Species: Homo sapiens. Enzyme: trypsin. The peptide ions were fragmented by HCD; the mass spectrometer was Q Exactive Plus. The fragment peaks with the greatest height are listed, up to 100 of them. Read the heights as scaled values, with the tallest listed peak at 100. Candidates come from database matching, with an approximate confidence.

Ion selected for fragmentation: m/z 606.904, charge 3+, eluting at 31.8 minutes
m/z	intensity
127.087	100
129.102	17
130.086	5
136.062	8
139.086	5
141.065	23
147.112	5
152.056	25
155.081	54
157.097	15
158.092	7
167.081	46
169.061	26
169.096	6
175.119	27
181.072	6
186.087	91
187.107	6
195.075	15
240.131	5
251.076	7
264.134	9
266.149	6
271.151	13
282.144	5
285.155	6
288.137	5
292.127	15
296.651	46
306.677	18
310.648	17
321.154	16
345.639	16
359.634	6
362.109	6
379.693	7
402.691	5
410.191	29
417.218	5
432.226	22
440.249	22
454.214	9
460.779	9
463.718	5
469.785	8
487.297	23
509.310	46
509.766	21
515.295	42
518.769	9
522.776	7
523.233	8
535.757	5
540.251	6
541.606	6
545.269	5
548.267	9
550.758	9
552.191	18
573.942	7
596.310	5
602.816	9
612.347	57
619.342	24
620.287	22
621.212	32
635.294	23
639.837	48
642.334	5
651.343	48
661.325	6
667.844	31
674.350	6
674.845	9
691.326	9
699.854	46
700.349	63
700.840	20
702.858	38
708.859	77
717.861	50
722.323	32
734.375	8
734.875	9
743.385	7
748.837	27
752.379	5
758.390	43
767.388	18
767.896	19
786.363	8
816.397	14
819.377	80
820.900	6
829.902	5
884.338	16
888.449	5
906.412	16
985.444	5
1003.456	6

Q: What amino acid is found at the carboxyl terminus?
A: R, that is, arginine.

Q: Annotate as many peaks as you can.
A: 175.119: y1 +R; 417.218: y3 +NQ; 548.267: y4 +M; 635.294: y5 +S; 722.323: y6 +S; 819.377: y7 +P; 410.191: y7^2+; 906.412: y8 +S; 1003.456: y9 +P; 550.758: y10^2+ +P; 271.151: b2 +RN; 552.191: b4 +S(ph)N; 158.092: y1-NH3; 985.444: y9-H2O; 454.214: b4-H3PO4; 621.212: b5-H3PO4; 359.634: b6-H3PO4^2+

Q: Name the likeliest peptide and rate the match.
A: RNS(ph)NS(ph)PPSPSSMNQR - 99%